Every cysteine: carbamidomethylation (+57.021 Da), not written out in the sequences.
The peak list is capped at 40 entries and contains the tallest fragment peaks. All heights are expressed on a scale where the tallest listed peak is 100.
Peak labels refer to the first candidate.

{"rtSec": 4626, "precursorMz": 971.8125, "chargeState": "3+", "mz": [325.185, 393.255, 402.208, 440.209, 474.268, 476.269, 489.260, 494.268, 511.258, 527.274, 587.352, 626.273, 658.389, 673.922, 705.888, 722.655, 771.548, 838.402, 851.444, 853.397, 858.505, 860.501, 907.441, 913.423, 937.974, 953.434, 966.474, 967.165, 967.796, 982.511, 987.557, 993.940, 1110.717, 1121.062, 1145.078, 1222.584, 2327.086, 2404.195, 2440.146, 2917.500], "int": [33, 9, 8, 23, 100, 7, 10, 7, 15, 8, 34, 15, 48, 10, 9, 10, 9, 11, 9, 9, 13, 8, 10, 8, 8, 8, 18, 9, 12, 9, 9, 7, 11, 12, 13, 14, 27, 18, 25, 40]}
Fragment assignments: {"474.268": "y4", "587.352": "y5", "658.389": "y6", "858.505": "y8", "987.557": "y9", "494.268": "y9 2+", "511.258": "b5", "626.273": "b6", "953.434": "b9", "2327.086": "b23", "2440.146": "b24"}
Ranked matches:
1. DAPNIDPETAFNTGNAQGLESLALPTTR [90%]
Mods: none
Precursor mass error: +0.2 ppm
Matched intensity: 45%
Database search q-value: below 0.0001
Stretches of unproven order: D1-I5, P7-T9, A10-L19, S21-L22, P25-R28

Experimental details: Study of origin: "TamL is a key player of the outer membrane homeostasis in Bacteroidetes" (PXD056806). Sampled organism(s): Flavobacterium johnsoniae. Proteins were subjected to digestion with trypsin. Acquired on timsTOF Pro.